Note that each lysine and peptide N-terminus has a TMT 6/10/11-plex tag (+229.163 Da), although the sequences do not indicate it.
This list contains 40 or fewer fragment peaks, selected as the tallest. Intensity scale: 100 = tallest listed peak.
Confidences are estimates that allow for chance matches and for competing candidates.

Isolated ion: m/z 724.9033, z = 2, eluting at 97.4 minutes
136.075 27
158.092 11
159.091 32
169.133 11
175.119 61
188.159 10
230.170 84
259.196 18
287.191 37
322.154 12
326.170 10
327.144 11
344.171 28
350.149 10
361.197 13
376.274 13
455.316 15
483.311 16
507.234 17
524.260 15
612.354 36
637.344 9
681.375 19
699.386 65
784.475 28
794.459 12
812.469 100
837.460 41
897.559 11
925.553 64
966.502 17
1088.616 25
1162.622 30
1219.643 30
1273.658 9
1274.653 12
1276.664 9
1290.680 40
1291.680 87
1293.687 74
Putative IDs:
* GPVESLIYWR, 90%
Modifications: only the fixed ones
Molecular formula: C66[13C]4H106N15[15N]O17
Calculated monoisotopic mass: 1447.8026 Da
Intensity explained: 74%
Bonds covered: 8 of 9
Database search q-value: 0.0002
Species: Drosophila melanogaster
Observed mass: 1447.792 Da
Order not fixed by the main ion series: P2-V3
Fragment matches: 136.075: imm. Y, 158.092: y1-NH3, 159.091: imm. W, 175.119: y1, 230.170: whole tag, 259.196: a1, 287.191: b1, 322.154: int YW-CO, 326.170: int PVE, 344.171: y2-NH3, 350.149: int YW, 361.197: y2, 455.316: a3, 483.311: b3, 507.234: y3-NH3, 524.260: y3, 612.354: b4, 637.344: y4, 681.375: b5-H2O, 699.386: b5, 784.475: a6, 794.459: b6-H2O, 812.469: b6, 837.460: y6, 897.559: a7, 925.553: b7, 966.502: y7, 1088.616: b8, 1162.622: y9

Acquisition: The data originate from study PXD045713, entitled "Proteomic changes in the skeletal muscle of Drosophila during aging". Sample origin: Drosophila melanogaster. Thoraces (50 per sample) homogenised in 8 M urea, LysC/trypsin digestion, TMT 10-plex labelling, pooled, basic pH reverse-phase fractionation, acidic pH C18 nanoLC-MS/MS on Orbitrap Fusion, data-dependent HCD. Experimental condition: run type: fraction series; strain: w1118; material: thorax (skeletal muscle), male; mixed conditions: age 1 week and 8 weeks; fraction: 5. Digest: trypsin. MS instrument: Orbitrap Fusion | fragmentation: HCD.